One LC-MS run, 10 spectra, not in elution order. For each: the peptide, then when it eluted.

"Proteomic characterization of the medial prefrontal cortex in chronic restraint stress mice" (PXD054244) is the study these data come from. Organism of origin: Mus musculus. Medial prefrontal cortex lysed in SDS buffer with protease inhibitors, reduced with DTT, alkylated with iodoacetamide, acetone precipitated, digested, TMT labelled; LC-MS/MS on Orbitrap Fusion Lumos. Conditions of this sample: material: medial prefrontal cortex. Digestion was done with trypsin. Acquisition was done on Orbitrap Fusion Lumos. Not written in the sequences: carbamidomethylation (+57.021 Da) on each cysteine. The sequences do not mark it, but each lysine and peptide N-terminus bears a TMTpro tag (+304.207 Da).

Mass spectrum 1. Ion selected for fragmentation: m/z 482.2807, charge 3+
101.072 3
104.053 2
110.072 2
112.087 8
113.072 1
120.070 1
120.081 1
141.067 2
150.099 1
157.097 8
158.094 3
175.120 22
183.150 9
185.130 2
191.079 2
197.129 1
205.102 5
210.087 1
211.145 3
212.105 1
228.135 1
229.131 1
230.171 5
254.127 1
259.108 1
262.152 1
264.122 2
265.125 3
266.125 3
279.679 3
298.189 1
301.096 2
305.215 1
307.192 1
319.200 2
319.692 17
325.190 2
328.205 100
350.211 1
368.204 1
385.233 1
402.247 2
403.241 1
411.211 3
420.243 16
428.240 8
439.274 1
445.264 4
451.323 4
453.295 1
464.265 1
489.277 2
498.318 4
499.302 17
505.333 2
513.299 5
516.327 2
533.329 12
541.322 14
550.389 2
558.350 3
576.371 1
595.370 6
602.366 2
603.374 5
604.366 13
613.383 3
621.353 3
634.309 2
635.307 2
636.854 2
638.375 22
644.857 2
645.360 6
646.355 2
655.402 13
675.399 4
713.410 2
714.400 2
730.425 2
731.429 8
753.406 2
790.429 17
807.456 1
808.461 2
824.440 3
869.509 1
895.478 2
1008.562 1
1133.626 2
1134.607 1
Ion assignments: y1 (175.120), y3 (445.264), y4 (558.350), y4++ (279.679), y5 (655.402), y5++ (328.205), y9++ (513.299), b1 (420.243), b2 (533.329), b3 (604.366), b4 (675.399), b5 (790.429), y1-NH3 (158.094), y3-NH3 (428.240), y4-NH3 (541.322), y5-NH3 (638.375), y5-NH3++ (319.692), y6-NH3 (753.406), y7-NH3 (824.440), y8-NH3 (895.478), y9-NH3 (1008.562), a2 (505.333), a3 (576.371), int. PL-CO (183.150), int. LA (185.130), int. PL (211.145), int. LN (228.135), int. PLN (325.190), imm R-NH3 (112.087), whole tag (305.215)
Peptide call: DLAADPLNRR
Probability correct: 99%
Lower-ranked matches: none found
RT: 27.5 min

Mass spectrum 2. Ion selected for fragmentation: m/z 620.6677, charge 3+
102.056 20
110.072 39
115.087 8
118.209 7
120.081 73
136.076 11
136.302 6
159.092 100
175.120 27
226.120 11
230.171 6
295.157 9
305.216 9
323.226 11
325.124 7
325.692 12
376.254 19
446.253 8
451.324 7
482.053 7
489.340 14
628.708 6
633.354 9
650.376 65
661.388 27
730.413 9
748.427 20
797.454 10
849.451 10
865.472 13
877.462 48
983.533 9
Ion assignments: y1 (175.120), y5 (650.376), y5++ (325.692), y6 (797.454), y7 (983.533), b1 (376.254), b2 (489.340), b4 (661.388), b5 (748.427), b6 (877.462), y2-NH3 (295.157), y5-NH3 (633.354), b5-H2O (730.413), int. PQ (226.120), imm E (102.056), imm H (110.072), imm F (120.081), imm W (159.092), whole tag (305.216)
Peptide call: ALGDSEWFPQLHR
Probability correct: 99%
Lower-ranked matches: none found
RT: 44.8 min

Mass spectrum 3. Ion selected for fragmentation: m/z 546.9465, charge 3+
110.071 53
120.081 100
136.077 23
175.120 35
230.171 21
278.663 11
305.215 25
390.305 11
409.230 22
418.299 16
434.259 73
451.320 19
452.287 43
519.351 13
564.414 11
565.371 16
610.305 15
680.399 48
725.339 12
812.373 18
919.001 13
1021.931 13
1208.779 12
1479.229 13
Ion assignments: y1 (175.120), y3 (409.230), y5 (610.305), y6 (725.339), y7 (812.373), b1 (452.287), b2 (565.371), b3 (680.399), imm H (110.071), imm F (120.081), whole tag (305.215)
Peptide call: FLDFSDNSPHR
Probability correct: 99%
Lower-ranked matches: none found
RT: 39.8 min

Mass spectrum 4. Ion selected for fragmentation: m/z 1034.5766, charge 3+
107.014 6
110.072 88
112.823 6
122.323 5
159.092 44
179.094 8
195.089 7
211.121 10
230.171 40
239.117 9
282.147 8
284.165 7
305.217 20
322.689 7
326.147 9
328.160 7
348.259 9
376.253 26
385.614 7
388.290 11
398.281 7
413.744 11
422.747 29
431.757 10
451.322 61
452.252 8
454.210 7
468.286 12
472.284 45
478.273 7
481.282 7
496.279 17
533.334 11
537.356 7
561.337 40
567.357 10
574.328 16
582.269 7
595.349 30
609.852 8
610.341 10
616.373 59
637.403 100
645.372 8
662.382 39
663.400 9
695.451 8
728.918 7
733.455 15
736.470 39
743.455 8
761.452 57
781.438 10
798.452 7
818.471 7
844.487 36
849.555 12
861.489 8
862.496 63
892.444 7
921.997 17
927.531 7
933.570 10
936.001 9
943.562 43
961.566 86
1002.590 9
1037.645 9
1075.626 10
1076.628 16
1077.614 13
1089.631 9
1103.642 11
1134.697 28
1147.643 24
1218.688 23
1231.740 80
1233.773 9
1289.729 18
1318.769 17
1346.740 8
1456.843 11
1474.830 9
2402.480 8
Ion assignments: y1 (451.322), y2 (637.403), y3 (736.470), y4 (849.555), y6 (1037.645), y7 (1134.697), y8 (1231.740), y8++ (616.373), y9 (1318.769), b1 (376.253), b3 (561.337), b4 (662.382), b5 (761.452), b6 (862.496), b7 (961.566), b8 (1147.643), b9 (1218.688), b10 (1289.729), b11 (1346.740), b17++ (936.001), y5-NH3 (933.570), b6-H2O (844.487), b7-H2O (943.562), a1 (348.259), a3 (533.334), a5 (733.455), int. TH-CO (211.121), int. TH (239.117), int. SPP (282.147), int. THS (326.147), int. PPSTL (496.279), int. PPSTLV (595.349), imm H (110.072), imm W (159.092), whole tag (305.217)
Peptide call: AGQTVTVWAAGAGATHSPPSTLVWK
Probability correct: 99%
Lower-ranked matches: none found
RT: 45.2 min

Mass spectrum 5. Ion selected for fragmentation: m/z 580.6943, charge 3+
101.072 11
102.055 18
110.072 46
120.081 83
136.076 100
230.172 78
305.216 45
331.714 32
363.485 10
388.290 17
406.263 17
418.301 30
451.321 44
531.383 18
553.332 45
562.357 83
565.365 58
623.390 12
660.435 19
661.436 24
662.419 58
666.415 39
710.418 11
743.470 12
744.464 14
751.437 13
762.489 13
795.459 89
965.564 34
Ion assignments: y1 (451.321), y3 (565.365), y4 (662.419), y4++ (331.714), b1 (406.263), b2 (553.332), b3 (666.415), b4 (795.459), b6 (965.564), imm E (102.055), imm F (120.081), whole tag (305.216)
Peptide call: TFIELGLPGGK
Probability correct: 99%
Lower-ranked matches: none found
RT: 49.6 min

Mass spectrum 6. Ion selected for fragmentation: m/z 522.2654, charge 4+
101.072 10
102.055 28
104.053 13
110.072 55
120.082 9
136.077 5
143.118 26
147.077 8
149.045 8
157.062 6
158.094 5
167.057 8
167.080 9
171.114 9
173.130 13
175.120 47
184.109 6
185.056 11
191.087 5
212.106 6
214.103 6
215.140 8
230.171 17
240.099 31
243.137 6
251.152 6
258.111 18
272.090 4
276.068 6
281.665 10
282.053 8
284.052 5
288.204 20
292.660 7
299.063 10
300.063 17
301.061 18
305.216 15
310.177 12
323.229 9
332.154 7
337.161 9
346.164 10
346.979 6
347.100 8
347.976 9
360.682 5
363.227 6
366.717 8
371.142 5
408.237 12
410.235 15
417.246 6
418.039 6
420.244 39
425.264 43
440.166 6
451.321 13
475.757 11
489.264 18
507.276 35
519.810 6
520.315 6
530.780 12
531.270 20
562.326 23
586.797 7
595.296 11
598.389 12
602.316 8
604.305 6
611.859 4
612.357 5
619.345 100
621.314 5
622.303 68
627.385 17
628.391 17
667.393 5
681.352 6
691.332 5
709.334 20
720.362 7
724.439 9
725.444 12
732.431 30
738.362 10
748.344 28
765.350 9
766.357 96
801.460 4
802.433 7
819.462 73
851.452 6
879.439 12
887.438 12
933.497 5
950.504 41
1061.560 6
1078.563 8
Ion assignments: y1 (175.120), y2 (288.204), y3 (425.264), y4 (562.326), y4++ (281.665), y5 (619.345), y5++ (310.177), y6 (732.431), y6++ (366.717), y7 (819.462), y7++ (410.235), y8 (950.504), y8++ (475.757), y9 (1078.563), y10++ (604.305), b1 (420.244), b2 (507.276), b3 (622.303), b4 (709.334), b5 (766.357), b6 (879.439), y1-NH3 (158.094), y3-NH3 (408.237), y5-NH3 (602.316), y7-NH3 (802.433), y9-H2O++ (530.780), y9-NH3++ (531.270), y10-H2O++ (595.296), b2-H2O (489.264), b4-H2O (691.332), b5-H2O (748.344), a5 (738.362), a6 (851.452), int. GL-CO (143.118), int. GL (171.114), int. LE-CO (215.140), int. EQ-H2O (240.099), int. LE (243.137), int. HI (251.152), int. EQ (258.111), imm Q (101.072), imm E (102.055), imm M (104.053), imm H (110.072), whole tag (305.216)
Peptide call: DSDSGLEQMSIGHHIR
Probability correct: 99%
Lower-ranked matches: none found
RT: 27.7 min

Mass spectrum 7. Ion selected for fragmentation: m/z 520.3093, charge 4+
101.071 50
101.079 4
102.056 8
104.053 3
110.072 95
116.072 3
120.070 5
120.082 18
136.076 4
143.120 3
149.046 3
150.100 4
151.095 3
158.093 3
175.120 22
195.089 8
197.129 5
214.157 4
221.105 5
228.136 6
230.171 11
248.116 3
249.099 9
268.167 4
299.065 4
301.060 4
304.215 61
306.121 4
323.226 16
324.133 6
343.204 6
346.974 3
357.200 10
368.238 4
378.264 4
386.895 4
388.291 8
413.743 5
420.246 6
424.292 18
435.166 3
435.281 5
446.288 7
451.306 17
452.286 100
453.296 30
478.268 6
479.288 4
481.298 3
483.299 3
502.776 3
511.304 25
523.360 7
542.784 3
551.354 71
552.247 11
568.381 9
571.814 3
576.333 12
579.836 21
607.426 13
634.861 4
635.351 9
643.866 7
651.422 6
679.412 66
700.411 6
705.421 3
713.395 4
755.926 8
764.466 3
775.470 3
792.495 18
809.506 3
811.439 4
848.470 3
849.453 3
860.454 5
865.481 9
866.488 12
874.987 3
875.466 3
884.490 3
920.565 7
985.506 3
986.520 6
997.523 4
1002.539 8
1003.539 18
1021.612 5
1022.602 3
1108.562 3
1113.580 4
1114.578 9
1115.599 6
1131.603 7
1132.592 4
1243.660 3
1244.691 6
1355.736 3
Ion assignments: y1 (175.120), y2 (607.426), y2++ (304.215), y6 (1021.612), y6++ (511.304), y7++ (579.836), y7+++ (386.895), y8++ (643.866), y9++ (700.411), b1 (452.286), b2 (551.354), b3 (679.412), b4 (792.495), b5 (920.565), b8 (1243.660), y1-NH3 (158.093), y3-NH3 (705.421), y8-H2O++ (634.861), y8-NH3++ (635.351), y10-NH3++ (755.926), b4-NH3 (775.470), a1 (424.292), a2 (523.360), a3 (651.422), int. HG (195.089), int. VQ (228.136), int. HGE-H2O (306.121), int. HGE (324.133), imm Q (101.071), imm E (102.056), imm H (110.072), imm F (120.082)
Peptide call: FVQLQHGEIDKR
Probability correct: 99%
Lower-ranked matches: none found
RT: 30.4 min

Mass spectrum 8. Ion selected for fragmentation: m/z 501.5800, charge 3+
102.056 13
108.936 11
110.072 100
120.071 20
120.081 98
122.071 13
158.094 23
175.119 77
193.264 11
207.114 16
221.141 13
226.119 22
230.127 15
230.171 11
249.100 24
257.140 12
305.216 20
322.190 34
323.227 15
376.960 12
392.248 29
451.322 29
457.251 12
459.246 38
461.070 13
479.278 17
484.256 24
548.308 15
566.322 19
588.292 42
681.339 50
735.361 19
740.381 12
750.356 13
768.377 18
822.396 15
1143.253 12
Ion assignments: y1 (175.119), y2 (322.190), y3 (459.246), y3++ (230.127), y4 (588.292), y5 (735.361), y6 (822.396), b1 (392.248), b2 (479.278), b4 (681.339), b5 (768.377), y1-NH3 (158.094), b3-H2O (548.308), b5-H2O (750.356), a5 (740.381), imm E (102.056), imm H (110.072), imm F (120.081), whole tag (305.216)
Peptide call: SSSDSFEHFR
Probability correct: 99%
Lower-ranked matches: none found
RT: 26.1 min

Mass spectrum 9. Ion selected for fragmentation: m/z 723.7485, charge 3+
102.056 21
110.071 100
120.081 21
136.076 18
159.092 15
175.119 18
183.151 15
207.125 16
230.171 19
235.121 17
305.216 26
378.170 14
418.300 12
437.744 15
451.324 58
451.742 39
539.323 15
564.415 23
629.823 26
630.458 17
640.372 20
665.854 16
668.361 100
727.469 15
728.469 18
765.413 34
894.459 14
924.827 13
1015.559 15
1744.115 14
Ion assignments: y1 (451.324), y2 (564.415), y3 (727.469), b2 (539.323), b3 (668.361), b4 (765.413), b5++ (451.742), b6 (1015.559), b8++ (629.823), a3 (640.372), int. PH-CO (207.125), int. PH (235.121), imm E (102.056), imm H (110.071), imm F (120.081), imm Y (136.076), whole tag (305.216)
Peptide call: FSEPHLQDALYLK
Probability correct: 99%
Lower-ranked matches: none found
RT: 44.6 min

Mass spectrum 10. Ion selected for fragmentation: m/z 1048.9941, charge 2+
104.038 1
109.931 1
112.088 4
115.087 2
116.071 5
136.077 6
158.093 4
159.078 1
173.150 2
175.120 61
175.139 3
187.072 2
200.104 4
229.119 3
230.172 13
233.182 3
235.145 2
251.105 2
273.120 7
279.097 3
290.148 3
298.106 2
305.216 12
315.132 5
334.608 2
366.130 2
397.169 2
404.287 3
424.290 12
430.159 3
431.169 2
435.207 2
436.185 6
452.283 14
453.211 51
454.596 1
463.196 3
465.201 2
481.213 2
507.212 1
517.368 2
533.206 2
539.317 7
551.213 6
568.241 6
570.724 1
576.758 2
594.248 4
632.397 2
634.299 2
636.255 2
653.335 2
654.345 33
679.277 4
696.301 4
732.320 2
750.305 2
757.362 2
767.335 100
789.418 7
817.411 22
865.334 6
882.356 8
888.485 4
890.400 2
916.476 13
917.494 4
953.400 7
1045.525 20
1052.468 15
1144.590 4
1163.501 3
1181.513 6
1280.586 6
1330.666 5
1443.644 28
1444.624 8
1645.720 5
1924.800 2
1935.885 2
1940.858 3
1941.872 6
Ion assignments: y1 (175.120), y2 (290.148), y3 (453.211), y4 (568.241), y5 (696.301), y6 (767.335), y7 (882.356), y8 (953.400), y9 (1052.468), y10 (1181.513), y11 (1280.586), y12 (1443.644), y14 (1645.720), b1 (452.283), b2 (539.317), b3 (654.345), b4 (817.411), b5 (916.476), b6 (1045.525), b7 (1144.590), b9 (1330.666), y1-NH3 (158.093), y2-NH3 (273.120), y3-NH3 (436.185), y4-NH3 (551.213), y5-NH3 (679.277), y6-NH3 (750.305), y7-NH3 (865.334), y10-H2O (1163.501), a1 (424.290), a4 (789.418), a5 (888.485), int. AD-CO (159.078), int. AD (187.072), int. AQ (200.104), int. VE (229.119), int. DY-CO (251.105), int. DY (279.097), int. DAQ (315.132), int. SDY (366.130), int. DAQD (430.159), int. SDYV (465.201), int. DYVE (507.212), imm R-NH3 (112.088), imm Y (136.077), whole tag (305.216)
Peptide call: FSDYVEVADAQDYDR
Probability correct: 99%
Lower-ranked matches: none found
RT: 44.5 min